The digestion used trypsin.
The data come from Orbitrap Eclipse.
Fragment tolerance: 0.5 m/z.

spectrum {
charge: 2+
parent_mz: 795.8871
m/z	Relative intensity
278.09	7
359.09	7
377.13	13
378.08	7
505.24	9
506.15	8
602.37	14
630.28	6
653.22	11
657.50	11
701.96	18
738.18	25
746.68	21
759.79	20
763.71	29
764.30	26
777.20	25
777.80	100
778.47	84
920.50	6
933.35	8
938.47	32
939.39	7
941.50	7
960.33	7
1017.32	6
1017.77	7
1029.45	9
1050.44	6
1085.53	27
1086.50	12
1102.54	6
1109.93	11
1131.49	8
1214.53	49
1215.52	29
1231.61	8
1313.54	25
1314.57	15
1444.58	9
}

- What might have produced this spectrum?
    NYVEFYDAESILK - 0.99

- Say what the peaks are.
    938.47 y8
  1085.53 y9 +F
  1214.53 y10 +E
  657.50 y11^2+ +V
  278.09 b2 +NY
  377.13 b3 +V
  506.15 b4 +E
  653.22 b5 +F
  1131.49 b9
  1444.58 b12 +SIL
  920.50 y8-H2O
  359.09 b3-H2O
  1313.54 y11 or b11-H2O
  939.39 y8 iso1
  1086.50 y9 iso1
  1215.52 y10 iso1

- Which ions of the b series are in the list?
  b2, b3, b4, b5, b9 and b12.

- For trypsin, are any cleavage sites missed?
  None.

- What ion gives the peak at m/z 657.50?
  m/z 657.50 = y11^2+; the last 11 residues (VEFYDAESILK), charge 2+.

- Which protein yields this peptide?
  DNA repair protein RAD2 (RAD2, P07276), residues 833 to 845.